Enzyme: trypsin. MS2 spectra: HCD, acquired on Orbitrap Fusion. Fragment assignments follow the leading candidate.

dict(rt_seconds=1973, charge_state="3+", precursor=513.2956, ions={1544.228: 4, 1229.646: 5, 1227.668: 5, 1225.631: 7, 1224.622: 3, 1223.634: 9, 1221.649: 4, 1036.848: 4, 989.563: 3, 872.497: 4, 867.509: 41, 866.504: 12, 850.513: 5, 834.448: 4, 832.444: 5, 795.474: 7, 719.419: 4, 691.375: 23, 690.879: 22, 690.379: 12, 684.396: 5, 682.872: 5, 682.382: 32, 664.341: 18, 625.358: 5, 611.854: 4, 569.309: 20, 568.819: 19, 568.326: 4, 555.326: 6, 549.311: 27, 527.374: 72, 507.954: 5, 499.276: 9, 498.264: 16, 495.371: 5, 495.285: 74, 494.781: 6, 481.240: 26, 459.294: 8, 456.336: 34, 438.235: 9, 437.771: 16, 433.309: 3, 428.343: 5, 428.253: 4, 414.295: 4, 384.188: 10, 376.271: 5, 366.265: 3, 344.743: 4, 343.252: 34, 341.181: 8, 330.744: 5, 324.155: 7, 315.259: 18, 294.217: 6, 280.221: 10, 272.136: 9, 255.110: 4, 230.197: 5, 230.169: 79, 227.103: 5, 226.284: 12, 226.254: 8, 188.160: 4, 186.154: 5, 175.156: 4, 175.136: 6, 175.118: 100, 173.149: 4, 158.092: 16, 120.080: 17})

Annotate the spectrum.
imm. F at 120.08 | y1-NH3 at 158.09 | y1 at 175.12 | intact tag at 230.17 | y2-NH3 at 272.14 | b1 2+ at 294.22 | b2 2+ at 344.74 | b4 2+ at 437.77 | b5 2+ at 495.29 | y4 at 549.31 | b6 2+ at 568.82 | b7 2+ at 625.36 | y5 at 664.34 | b8 2+ at 682.38 | b5 at 989.56

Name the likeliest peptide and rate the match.
(tmt)-K(tmt)TADDFLNR, probability 99%

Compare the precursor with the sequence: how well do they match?
The expected m/z is 513.2961, making the error -1.0 ppm.